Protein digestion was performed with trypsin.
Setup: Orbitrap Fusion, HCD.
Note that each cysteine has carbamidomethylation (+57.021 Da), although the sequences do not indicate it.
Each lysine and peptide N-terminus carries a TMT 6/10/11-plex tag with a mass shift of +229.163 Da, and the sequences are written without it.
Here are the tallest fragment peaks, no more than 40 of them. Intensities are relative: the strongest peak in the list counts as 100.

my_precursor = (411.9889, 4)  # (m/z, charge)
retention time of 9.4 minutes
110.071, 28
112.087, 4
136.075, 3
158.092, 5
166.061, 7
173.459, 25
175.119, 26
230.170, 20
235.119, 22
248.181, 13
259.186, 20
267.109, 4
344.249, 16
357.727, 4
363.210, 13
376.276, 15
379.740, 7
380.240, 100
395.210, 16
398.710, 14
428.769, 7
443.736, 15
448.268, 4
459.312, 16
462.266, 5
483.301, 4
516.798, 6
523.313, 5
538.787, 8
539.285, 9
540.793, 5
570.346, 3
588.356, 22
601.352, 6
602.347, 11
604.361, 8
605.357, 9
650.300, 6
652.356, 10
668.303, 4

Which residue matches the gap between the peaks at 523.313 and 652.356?
Between the peaks lies a gap of 129.043, matching glutamate (E), for which the residue mass is 129.043.

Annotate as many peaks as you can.
m/z 380.240: b3++
m/z 110.071: Imm-H
m/z 588.356: y3-CH4SO
m/z 230.170: cleaved tag
m/z 459.312: y2-CH4SO
m/z 395.210: y4++
m/z 376.276: y1
m/z 443.736: y5++
m/z 363.210: y4-CH4SO++
m/z 652.356: y3
m/z 428.769: b4++
m/z 523.313: y2

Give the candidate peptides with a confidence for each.
KGDPHEM(ox)K
Estimated probability: 99%

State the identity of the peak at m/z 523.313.
At m/z 523.313: y2, corresponding to the last 2 residues (MK), charge 1+.